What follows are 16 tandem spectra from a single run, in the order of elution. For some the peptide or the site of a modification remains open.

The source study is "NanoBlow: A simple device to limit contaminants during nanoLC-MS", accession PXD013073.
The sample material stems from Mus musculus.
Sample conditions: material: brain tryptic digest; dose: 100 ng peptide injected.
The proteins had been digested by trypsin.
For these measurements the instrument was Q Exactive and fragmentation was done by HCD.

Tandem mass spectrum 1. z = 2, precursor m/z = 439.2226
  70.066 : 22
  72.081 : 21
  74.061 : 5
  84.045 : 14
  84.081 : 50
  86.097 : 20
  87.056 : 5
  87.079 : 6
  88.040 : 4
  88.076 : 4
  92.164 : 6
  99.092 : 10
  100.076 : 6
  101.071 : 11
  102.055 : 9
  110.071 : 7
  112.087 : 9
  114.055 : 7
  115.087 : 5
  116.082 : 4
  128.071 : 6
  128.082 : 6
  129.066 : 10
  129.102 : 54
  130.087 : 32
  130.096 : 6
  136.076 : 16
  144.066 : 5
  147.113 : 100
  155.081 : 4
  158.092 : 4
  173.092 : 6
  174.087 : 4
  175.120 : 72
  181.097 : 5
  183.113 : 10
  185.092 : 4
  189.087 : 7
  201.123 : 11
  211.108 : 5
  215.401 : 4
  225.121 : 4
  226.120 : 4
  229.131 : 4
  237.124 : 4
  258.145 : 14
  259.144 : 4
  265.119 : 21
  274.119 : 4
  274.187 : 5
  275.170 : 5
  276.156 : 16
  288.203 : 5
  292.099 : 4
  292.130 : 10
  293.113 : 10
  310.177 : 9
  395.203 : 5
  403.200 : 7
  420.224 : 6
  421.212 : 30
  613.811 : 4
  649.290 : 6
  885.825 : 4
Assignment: not identified
Measured neutral mass: 876.431 Da

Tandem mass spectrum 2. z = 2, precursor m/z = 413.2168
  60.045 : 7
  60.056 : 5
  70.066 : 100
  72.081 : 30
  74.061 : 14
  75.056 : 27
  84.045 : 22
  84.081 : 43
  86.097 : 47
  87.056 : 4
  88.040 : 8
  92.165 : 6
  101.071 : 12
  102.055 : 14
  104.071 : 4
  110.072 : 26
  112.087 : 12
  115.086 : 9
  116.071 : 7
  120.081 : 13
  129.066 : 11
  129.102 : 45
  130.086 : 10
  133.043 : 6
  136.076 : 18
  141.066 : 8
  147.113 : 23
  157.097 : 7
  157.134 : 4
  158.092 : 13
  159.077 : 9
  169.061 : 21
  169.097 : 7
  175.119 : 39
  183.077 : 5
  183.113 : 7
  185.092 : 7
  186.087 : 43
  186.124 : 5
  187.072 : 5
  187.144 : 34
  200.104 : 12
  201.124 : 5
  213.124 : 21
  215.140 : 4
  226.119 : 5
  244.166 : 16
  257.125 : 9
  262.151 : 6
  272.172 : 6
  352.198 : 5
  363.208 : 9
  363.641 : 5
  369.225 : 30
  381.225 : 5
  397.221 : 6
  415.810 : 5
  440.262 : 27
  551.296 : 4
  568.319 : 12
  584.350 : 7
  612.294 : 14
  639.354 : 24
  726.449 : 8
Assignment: ADAQPPAR
Probability correct: 65%
Could also be: something unlisted [35%]
Measured neutral mass: 824.419 Da
Fragment ions: 70.066 immonium P, 175.119 y1, 440.262 y4, 639.354 y6, 84.045 immonium Q-NH3, 169.061 b2-H2O, 158.092 y1-NH3, 568.319 y5, 101.071 immonium Q, 112.087 immonium R-NH3, 159.077 a2, 88.040 immonium D, 187.072 b2, 551.296 y5-NH3

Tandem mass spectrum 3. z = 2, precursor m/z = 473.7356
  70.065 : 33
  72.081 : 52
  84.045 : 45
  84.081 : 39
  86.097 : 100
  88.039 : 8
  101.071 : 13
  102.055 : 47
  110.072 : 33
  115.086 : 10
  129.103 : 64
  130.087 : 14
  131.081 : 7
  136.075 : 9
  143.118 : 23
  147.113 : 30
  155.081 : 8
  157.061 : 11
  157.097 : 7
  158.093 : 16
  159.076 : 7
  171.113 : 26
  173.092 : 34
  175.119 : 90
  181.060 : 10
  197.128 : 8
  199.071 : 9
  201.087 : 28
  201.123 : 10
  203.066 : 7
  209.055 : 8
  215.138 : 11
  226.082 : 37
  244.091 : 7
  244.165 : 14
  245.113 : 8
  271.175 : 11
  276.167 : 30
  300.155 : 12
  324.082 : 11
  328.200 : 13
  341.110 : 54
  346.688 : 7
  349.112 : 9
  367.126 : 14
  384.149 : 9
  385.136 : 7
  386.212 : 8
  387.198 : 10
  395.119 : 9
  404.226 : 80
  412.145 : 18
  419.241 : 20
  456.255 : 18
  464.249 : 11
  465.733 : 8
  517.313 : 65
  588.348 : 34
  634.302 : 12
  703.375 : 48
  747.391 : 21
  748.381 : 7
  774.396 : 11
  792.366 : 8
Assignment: ENDAIQTR
Probability correct: 99%
Elemental formula: C37H63N13O16 | Monoisotopic mass: 945.4516 Da | Error: +5.4 ppm | Measured neutral mass: 945.457 Da
Fragment ions: 86.097 immonium L/I, 175.119 y1, 404.226 y3, 517.313 y4, 341.110 b3-H2O, 703.375 y6, 102.055 a1, 84.045 immonium E-H2O, 226.082 b2-H2O, 588.348 y5, 276.167 y2, 412.145 b4-H2O, 158.093 y1-NH3, 101.071 immonium Q, 300.155 int. DAI, 387.198 y3-NH3, 386.212 y3-H2O, 88.039 immonium D, 244.091 b2

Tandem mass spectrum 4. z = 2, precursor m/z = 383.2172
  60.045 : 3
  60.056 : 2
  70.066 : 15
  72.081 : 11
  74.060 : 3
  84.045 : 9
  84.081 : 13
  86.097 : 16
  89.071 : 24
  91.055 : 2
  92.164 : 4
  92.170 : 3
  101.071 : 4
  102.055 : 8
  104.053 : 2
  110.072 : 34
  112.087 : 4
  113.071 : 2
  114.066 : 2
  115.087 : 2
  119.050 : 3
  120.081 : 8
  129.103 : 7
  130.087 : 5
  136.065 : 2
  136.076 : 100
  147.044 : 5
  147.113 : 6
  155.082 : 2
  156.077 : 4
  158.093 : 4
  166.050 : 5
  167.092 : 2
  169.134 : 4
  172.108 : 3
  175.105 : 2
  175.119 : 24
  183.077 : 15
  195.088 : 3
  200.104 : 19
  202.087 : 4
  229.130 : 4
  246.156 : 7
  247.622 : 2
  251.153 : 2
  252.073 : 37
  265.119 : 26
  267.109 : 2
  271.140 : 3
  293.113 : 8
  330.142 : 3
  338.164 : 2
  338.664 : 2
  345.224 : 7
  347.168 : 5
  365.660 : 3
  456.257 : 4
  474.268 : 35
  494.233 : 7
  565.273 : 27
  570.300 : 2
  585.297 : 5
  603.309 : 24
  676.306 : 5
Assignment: unknown
Measured neutral mass: 764.420 Da

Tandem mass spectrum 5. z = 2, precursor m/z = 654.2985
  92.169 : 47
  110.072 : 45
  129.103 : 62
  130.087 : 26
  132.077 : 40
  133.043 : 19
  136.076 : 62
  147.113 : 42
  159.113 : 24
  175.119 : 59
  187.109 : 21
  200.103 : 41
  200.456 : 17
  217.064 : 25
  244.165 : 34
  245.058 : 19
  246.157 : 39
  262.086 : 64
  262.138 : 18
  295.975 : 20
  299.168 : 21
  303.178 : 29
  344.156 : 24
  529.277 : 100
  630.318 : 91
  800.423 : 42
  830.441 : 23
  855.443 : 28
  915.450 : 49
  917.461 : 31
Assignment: no confident match
Measured neutral mass: 1306.582 Da

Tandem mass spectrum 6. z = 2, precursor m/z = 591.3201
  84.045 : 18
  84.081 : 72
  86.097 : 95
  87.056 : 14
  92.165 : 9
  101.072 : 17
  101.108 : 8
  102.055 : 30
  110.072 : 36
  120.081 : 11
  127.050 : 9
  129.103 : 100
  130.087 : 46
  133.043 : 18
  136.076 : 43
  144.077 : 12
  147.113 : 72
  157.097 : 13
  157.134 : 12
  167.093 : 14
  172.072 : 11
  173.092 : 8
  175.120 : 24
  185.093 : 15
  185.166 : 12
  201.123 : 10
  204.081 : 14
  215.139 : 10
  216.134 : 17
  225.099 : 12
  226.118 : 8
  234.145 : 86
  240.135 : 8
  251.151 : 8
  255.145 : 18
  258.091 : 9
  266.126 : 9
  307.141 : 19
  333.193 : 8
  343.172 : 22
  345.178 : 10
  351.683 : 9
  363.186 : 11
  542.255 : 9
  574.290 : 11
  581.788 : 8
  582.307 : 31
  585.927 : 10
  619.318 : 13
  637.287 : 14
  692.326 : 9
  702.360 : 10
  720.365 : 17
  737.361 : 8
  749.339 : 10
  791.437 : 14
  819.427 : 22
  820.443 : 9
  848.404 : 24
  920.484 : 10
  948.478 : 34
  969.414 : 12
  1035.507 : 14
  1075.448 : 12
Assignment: RADLYTVESK
Probability correct: 85%
Could also be: something unlisted [15%]
Elemental formula: C51H84N14O18 | Monoisotopic mass: 1180.6088 Da | Error: +14.2 ppm | Measured neutral mass: 1180.626 Da
Fragment ions: 129.103 y1-H2O, 86.097 immonium L/I, 234.145 y2, 84.081 immonium K-NH3, 147.113 y1, 130.087 y1-NH3, 136.076 immonium Y, 948.478 b8, 582.307 parent-H2O^2+, 102.055 immonium E, 343.172 b3, 819.427 b7, 84.045 immonium E-H2O, 216.134 y2-H2O, 720.365 b6, 1035.507 b9, 791.437 a7, 619.318 b5, 363.186 y3, 201.123 int. TV, 702.360 b6-H2O, 920.484 a8, 345.178 y3-H2O, 351.683 b6-H2O^2+, 101.108 immonium K

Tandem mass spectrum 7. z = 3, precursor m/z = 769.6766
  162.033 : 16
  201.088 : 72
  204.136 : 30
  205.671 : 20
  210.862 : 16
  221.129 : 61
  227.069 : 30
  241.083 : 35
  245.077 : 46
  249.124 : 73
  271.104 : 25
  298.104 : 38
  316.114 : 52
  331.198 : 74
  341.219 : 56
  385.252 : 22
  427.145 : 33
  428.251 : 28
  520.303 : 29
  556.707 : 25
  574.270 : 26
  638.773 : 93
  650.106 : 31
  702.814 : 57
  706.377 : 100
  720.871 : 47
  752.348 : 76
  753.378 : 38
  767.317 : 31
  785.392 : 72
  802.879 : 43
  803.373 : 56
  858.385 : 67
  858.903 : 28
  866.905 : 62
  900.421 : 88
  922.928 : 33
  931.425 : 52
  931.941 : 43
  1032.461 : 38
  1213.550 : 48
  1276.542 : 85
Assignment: unassigned
Measured neutral mass: 2306.008 Da

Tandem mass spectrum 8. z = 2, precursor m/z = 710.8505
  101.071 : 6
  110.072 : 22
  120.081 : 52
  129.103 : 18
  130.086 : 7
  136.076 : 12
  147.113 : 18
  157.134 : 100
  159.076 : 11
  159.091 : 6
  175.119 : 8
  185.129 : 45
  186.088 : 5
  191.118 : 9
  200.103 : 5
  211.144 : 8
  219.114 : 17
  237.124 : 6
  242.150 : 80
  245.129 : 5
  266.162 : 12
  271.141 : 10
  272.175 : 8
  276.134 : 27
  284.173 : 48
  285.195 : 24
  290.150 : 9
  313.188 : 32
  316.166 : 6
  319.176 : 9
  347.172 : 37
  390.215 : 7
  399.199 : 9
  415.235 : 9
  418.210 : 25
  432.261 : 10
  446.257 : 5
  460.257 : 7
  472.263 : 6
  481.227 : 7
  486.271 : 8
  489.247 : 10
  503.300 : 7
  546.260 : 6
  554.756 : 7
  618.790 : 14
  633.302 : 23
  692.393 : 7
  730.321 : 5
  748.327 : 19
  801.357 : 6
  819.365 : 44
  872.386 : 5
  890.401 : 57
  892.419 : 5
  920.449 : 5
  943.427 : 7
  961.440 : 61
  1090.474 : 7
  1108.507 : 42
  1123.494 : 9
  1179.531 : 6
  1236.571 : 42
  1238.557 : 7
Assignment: AIGAFAAADSFDHK
Probability correct: 99%
Elemental formula: C64H93N17O20 | Monoisotopic mass: 1419.6783 Da | Error: +5.7 ppm | Measured neutral mass: 1419.686 Da
Fragment ions: 157.134 a2, 242.150 b3, 961.440 y9, 890.401 y8, 120.081 immonium F, 284.173 y2, 185.129 b2, 819.365 y7, 1236.571 y12, 1108.507 y10, 347.172 int. GAFA, 313.188 b4, 276.134 int. GAF, 285.195 a4, 633.302 y5, 110.072 immonium H, 748.327 y6, 147.113 y1, 129.103 y1-H2O, 219.114 int. AF, 618.790 y12^2+, 266.162 y2-H2O, 432.261 a5, 399.199 y3, 191.118 int. AF-CO, 290.150 int. AFA, 130.086 y1-NH3, 943.427 y9-H2O, 460.257 b5, 554.756 y10^2+, 481.227 y9^2+, 801.357 y7-H2O, 872.386 y8-H2O, 730.321 y6-H2O

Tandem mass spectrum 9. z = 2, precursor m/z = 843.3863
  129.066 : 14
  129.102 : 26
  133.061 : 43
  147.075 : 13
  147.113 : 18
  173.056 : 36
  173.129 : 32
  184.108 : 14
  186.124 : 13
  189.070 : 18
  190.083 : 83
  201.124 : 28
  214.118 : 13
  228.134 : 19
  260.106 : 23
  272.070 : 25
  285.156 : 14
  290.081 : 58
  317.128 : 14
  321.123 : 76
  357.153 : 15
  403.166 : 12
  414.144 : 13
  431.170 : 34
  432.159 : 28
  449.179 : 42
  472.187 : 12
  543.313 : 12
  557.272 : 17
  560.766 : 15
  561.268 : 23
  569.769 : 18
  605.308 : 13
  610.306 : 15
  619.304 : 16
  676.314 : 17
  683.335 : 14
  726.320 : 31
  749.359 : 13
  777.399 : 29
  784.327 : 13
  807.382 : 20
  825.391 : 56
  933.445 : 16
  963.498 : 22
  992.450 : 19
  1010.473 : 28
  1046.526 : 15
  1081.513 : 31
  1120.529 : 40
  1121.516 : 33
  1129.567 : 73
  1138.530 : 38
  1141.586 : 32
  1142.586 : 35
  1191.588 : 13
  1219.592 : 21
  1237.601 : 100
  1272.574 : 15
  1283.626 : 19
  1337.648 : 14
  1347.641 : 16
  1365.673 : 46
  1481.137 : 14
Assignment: unknown
Measured neutral mass: 1684.758 Da

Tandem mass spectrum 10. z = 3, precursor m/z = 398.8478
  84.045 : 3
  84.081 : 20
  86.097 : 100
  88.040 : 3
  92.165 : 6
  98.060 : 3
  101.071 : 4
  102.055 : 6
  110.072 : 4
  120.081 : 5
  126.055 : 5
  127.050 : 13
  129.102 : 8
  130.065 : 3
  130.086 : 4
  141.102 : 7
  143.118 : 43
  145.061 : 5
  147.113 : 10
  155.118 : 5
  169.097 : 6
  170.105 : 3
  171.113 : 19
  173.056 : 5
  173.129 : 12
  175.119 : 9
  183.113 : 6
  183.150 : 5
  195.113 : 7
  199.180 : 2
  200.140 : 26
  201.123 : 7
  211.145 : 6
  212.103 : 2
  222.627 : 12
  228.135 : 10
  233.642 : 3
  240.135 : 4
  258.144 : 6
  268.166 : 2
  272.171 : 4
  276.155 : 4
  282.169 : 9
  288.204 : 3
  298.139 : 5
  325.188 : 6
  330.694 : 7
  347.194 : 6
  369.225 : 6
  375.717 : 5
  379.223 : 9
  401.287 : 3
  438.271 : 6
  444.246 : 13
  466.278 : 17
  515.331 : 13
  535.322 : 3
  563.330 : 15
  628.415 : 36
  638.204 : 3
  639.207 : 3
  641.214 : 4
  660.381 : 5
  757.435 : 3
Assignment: no peptide assigned
Measured neutral mass: 1193.522 Da
Seems to contain ions of: NLPLPPPPPPR, charge 3, m/z 398.91; its peaks: 175.119 y1, 228.135 b2, 272.171 y2, 325.188 b3, 369.225 y3, 438.271 b4, 466.278 y4, 535.322 b5, 563.330 y5, 660.381 y6, 757.435 y7

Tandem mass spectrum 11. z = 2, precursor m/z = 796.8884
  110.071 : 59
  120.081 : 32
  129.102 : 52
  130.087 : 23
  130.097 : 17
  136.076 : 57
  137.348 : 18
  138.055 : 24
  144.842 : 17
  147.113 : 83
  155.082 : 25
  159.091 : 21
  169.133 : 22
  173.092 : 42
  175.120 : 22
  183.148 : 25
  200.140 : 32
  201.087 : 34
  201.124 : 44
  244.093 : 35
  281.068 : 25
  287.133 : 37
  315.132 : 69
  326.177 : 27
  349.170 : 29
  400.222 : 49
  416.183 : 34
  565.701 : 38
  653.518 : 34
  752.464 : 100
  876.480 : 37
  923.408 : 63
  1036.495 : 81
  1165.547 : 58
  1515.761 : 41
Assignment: AENLELSDLC[Carbamidomethyl]VSDK
Probability correct: 95%
Elemental formula: C65H109N17O27S | Monoisotopic mass: 1591.7400 Da | Error: +14.0 ppm | Measured neutral mass: 1591.762 Da
Fragment ions: 147.113 y1, 1036.495 y9, 315.132 b3, 923.408 y8, 1165.547 y10, 129.102 y1-H2O, 173.092 a2, 287.133 a3, 201.087 b2, 349.170 y3, 130.087 y1-NH3

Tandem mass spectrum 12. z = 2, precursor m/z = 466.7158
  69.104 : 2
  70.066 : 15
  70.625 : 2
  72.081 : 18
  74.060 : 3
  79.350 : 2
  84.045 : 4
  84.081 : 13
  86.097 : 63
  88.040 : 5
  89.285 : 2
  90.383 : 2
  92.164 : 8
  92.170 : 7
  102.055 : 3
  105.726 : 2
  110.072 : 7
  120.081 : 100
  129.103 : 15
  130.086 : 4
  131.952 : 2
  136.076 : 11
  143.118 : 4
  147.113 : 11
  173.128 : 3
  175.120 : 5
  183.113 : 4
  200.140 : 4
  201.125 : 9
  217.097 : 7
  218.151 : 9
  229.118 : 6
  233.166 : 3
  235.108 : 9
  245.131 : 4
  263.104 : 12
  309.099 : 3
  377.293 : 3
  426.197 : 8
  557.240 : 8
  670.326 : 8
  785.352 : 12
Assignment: unassigned
Measured neutral mass: 931.417 Da

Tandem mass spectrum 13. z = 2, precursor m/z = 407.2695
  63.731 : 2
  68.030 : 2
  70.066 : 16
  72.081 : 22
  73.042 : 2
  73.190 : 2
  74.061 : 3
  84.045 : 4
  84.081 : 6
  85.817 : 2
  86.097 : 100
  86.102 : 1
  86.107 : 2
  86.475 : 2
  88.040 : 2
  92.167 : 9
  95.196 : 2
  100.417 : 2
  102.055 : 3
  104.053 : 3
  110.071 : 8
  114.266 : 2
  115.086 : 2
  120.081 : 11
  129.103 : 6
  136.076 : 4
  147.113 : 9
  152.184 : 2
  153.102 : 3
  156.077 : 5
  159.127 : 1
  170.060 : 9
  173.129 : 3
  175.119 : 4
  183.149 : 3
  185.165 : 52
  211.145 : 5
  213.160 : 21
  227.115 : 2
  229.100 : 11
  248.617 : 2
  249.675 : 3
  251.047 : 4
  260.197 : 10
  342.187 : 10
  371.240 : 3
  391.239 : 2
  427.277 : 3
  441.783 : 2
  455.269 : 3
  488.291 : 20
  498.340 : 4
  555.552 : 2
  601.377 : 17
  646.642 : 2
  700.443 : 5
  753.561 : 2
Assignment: LVLPMIK
Probability correct: 95%
Elemental formula: C39H72N8O8S | Monoisotopic mass: 812.5194 Da | Error: +6.2 ppm | Measured neutral mass: 812.524 Da
Fragment ions: 86.097 immonium L/I, 185.165 a2, 72.081 immonium V, 213.160 b2, 488.291 y4, 601.377 y5, 70.066 immonium P, 229.100 int. PM, 260.197 y2, 342.187 int. LPM, 147.113 y1, 84.081 immonium K-NH3, 129.103 y1-H2O, 211.145 int. LP, 700.443 y6, 455.269 int. LPMI, 183.149 int. LP-CO, 104.053 immonium M, 391.239 y3

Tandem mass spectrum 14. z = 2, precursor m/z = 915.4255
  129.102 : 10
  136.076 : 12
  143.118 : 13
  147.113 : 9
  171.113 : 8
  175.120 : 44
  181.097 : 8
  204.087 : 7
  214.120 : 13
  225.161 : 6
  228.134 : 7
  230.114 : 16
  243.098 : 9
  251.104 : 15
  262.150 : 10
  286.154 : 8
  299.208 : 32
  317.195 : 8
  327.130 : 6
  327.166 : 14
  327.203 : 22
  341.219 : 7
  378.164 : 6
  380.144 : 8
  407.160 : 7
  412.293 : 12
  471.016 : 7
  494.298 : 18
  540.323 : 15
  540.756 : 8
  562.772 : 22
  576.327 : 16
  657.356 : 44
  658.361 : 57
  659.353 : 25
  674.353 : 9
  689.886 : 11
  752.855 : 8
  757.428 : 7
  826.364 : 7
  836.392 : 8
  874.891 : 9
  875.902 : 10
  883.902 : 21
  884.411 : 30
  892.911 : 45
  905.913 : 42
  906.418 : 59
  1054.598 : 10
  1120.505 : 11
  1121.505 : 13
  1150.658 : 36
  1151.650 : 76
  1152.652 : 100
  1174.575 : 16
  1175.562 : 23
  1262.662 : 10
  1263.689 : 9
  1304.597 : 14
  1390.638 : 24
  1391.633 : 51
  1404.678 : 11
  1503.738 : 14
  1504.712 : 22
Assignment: no confident match
Measured neutral mass: 1828.836 Da

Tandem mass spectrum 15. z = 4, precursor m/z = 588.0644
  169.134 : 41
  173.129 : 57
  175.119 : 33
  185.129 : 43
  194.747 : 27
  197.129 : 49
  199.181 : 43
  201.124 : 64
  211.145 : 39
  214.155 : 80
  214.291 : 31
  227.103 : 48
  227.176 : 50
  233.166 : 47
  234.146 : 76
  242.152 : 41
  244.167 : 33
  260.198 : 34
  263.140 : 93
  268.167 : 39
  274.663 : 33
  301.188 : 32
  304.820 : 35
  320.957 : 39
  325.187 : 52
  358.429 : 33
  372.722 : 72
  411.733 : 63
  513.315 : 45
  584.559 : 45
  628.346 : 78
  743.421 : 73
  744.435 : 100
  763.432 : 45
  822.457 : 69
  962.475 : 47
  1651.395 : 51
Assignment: no peptide assigned
Measured neutral mass: 2348.228 Da

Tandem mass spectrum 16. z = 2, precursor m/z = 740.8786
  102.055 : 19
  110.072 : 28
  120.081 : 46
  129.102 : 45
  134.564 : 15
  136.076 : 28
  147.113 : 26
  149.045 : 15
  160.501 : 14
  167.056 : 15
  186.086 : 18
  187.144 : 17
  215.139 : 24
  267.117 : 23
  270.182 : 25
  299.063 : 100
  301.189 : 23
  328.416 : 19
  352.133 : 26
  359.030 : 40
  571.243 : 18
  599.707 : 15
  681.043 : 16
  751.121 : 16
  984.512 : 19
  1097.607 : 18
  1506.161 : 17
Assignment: no confident match
Measured neutral mass: 1479.743 Da